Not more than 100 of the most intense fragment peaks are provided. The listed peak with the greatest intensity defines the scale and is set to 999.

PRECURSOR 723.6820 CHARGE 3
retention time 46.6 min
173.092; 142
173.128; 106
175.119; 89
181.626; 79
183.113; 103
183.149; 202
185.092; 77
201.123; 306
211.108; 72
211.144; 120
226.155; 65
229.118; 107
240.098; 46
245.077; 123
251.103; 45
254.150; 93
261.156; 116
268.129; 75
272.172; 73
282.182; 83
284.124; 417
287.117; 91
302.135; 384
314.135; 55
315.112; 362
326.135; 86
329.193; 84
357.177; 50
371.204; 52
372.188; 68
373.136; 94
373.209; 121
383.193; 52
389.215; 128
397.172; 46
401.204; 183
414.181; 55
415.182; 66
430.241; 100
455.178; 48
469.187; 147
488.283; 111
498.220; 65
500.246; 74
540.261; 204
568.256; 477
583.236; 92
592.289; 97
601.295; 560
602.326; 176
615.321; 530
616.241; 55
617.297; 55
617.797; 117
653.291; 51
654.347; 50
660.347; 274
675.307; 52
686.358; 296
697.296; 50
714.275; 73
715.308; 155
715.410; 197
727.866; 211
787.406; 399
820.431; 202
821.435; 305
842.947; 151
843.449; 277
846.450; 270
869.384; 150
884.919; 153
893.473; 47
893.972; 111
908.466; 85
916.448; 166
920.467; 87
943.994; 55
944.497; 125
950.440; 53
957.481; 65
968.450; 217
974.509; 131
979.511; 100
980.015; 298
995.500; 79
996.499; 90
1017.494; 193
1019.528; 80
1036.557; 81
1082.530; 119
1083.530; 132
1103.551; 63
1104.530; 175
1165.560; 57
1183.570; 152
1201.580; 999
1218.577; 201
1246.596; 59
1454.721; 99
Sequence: ATEVPGC(cam)PGVPSTETAGQTGPR
Probability correct: 99%
Also possible: n/a
PTMs: carbamidomethylation on C7 | Precursor error: +3.4 ppm | Matched intensity: 55% | Backbone bonds with an ion: 16 of 21 | Organism: Cricetulus griseus | Neutral mass: 2168.024 Da | Order not shown by the fragments: A1-T2, P5-C7, P8-G9, G17-Q18
Fragment matches:
y12 1201.580
y12++ 601.295
y6 615.321
int PGC(cam)PGV 568.256
b3-H2O 284.124
y8 787.406
b3 302.135
int PGC(cam) 315.112
int EV-CO 201.123
y7 686.358
b10 968.450
y15++ 727.866
y10 1017.494
b4 401.204
y11 1104.530
y9 916.448
b7 715.308
y18++ 884.919
y12-H2O 1183.570
b9 869.384
int PGC(cam)PG 469.187
b2 173.092
a4 373.209
int EV 229.118
y4 430.241
y15 1454.721
y12-H2O++ 592.289
int VPG 254.150
y1 175.119
y3 329.193
int PS 185.092
y10-H2O++ 500.246
y2 272.172
int EV-H2O 211.108
int PSTE 415.182
int VPGC(cam) 414.181
b10-H2O 950.440
b4-H2O 383.193
b7-H2O 697.296

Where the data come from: Sample: Cricetulus griseus. Sample details: strain: CHO-K1GS (non-antibody producing); material: cell pellet; medium: CD FortiCHO with 4 mM L-glutamine; treatment: cycloheximide before harvest; dose: 100 µg/ml for 5 min; time: 96 h (exponential phase). Enzyme: trypsin. Which instrument and fragmentation? Orbitrap Eclipse and HCD.